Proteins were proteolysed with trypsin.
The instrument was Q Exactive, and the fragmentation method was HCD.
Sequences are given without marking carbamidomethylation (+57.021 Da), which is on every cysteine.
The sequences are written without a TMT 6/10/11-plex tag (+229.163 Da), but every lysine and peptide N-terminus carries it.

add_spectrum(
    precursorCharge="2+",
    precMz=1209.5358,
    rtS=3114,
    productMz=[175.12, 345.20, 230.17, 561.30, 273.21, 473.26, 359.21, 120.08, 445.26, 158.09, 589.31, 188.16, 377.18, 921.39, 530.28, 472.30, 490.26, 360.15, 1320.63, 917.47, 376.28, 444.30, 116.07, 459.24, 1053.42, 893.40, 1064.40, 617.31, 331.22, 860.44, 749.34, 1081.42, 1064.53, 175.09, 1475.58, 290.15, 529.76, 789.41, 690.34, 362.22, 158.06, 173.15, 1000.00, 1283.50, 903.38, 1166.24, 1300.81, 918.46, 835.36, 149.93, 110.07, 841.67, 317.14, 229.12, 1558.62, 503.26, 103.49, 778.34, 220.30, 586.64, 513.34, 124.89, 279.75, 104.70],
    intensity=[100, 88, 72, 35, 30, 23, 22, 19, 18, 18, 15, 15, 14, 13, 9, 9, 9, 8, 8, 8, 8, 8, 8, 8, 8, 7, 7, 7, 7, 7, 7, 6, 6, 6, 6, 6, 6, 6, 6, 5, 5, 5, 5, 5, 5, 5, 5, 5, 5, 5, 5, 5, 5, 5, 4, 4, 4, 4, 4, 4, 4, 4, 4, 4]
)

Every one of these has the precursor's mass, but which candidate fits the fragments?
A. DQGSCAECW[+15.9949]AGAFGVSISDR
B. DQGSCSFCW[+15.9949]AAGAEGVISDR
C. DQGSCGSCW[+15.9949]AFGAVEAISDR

The answer is DQGSCGSCW[+15.9949]AFGAVEAISDR, option C.

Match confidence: 90%
Labelled peaks:
- imm F, 120.08
- y1-17, 158.09
- y1, 175.12
- int. VE, 229.12
- intact tag, 230.17
- y2, 290.15
- b1, 345.20
- y3-17, 360.15
- y3, 377.18
- a2, 445.26
- b2, 473.26
- y4, 490.26
- b3, 530.28
- y5, 561.30
- a4, 589.31
- b4, 617.31
- y6, 690.34
- y13(2+), 749.34
- y7, 789.41
- y8, 860.44
- a7, 893.40
- b7-18, 903.38
- y9, 917.47
- b7, 921.39
- a8, 1053.42
- b8-17, 1064.40
- y10, 1064.53
- b8, 1081.42
- b9, 1283.50
- y12-17, 1320.63
- b12, 1558.62